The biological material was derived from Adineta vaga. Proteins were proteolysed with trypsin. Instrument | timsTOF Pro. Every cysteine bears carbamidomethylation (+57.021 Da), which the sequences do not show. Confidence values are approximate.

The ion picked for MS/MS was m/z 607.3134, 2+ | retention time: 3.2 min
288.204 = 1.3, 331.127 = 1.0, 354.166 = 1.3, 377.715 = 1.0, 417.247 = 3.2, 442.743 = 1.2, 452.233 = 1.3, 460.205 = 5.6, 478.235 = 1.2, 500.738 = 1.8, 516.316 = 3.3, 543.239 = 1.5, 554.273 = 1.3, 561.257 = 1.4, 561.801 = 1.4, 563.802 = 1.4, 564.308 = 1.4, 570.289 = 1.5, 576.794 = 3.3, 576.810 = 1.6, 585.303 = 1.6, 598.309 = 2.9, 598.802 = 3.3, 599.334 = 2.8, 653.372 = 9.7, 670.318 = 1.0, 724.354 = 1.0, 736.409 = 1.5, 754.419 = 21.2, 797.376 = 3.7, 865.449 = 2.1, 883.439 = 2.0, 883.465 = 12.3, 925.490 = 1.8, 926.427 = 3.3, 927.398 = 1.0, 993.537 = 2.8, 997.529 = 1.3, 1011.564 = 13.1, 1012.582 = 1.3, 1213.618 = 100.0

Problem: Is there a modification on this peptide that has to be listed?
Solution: None to report.

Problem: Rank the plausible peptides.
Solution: SDKETHVEIR 99%

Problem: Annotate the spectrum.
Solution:
- y_2, 288.20
- y_3, 417.25
- y_4, 516.32
- y_5, 653.37
- y_6, 754.42
- y_6^2+, 377.72
- y_7, 883.47
- y_8, 1011.56
- y_9^2+, 563.80
- b_4, 460.21
- b_5, 561.26
- b_7, 797.38
- b_8, 926.43
- y_6-H2O, 736.41
- y_7-H2O, 865.45
- b_5-H2O, 543.24
- p-H2O^2+, 598.31
- p-NH3^2+, 598.80
- p, 1213.62
- y_9^2+ 13C, 564.31

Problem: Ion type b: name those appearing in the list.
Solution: b4, b5, b7 and b8.

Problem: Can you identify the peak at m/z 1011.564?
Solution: The ion at m/z 1011.564 is y_8, corresponding to the last 8 residues (KETHVEIR), charge 1+.

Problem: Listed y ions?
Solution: y2, y3, y4, y5, y6, y7, y8 and y9.

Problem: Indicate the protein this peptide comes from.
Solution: Ribose-phosphate pyrophosphokinase N-terminal domain-containing protein (EDS130_LOCUS23291, A0A814TS86, Adineta ricciae), residues 78 to 87; the same sequence is also encoded elsewhere (other genes: 5).